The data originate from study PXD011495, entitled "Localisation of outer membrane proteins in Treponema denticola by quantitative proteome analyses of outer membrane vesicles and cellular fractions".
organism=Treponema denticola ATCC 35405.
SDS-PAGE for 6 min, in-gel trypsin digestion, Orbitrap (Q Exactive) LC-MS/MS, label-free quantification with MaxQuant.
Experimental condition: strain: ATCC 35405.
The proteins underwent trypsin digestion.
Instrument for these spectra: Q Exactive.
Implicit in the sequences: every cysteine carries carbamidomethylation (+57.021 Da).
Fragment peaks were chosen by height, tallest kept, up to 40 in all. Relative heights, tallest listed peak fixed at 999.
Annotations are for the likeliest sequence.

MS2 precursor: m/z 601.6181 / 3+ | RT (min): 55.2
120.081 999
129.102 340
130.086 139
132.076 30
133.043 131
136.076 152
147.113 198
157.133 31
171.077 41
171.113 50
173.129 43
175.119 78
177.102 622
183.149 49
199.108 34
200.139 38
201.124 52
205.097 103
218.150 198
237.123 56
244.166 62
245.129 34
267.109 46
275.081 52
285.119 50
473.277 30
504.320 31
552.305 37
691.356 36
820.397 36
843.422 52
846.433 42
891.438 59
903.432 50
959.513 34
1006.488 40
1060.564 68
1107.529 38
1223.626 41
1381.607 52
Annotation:
- 120.081: imm. F
- 129.102: y1-18
- 130.086: y1-17
- 133.043: imm. C(cam)
- 136.076: imm. Y
- 147.113: y1
- 177.102: a2
- 200.139: y2-18
- 201.124: y2-17
- 205.097: b2
- 218.150: y2
- 275.081: int. GGC
- 846.433: y7
- 959.513: y8
- 1060.564: y9
- 1223.626: y10
Rank 1: GFGGCTYTILRDEDAK
Est. probability: 0.90
Alternative assignments: nothing close
Modified residues: only the fixed ones
Intensity explained: 75%
Taxon: Treponema denticola